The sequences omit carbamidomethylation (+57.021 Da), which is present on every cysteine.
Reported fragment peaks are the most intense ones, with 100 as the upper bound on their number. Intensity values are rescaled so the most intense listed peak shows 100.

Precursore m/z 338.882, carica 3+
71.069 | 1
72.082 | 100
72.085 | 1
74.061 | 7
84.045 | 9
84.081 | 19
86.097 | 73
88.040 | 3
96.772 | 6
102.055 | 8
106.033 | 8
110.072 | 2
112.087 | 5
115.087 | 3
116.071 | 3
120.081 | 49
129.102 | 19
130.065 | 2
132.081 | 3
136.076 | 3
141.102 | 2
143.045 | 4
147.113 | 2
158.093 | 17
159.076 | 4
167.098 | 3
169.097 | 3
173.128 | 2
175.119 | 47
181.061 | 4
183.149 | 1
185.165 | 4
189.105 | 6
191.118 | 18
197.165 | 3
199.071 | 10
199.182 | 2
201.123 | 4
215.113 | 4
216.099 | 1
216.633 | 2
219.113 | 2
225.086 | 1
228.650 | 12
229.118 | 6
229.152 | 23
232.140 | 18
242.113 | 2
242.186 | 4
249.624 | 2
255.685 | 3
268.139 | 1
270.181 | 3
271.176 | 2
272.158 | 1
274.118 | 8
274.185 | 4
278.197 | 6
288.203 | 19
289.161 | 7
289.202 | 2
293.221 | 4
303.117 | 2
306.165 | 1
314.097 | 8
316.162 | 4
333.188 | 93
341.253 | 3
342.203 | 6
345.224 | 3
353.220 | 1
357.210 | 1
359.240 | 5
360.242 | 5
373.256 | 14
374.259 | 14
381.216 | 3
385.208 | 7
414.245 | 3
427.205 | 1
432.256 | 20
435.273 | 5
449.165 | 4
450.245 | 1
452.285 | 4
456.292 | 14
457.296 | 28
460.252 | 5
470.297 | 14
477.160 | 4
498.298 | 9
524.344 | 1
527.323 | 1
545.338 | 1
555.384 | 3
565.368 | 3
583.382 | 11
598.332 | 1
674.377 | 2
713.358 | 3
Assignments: y1 +K 147.113, y1(2+) 74.061, y3 +RE 432.256, y3(2+) 216.633, y4 +L 545.338, y5 +E 674.377, b3 +LVK 341.253, b4 +E 470.297, b5 +L 583.382, y1-H2O 129.102, y3-H2O 414.245, y4-H2O 527.323, b4-H2O 452.285, b5-H2O 565.368, a2 185.165, a5 555.384, VKE internal 357.210, imm V 72.082, imm E-H2O 84.045, imm K-NH3 84.081, imm L/I 86.097, imm E 102.055, imm R-NH3 112.087
Hits:
#1 LVKELREK (moderate, 70%)

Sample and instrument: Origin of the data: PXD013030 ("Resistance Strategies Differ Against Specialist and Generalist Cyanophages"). Sample conditions: organism: Synechococcus; treatment: cyanophage infection. Proteolysis: trypsin. MS2 spectra: HCD, acquired on Q Exactive.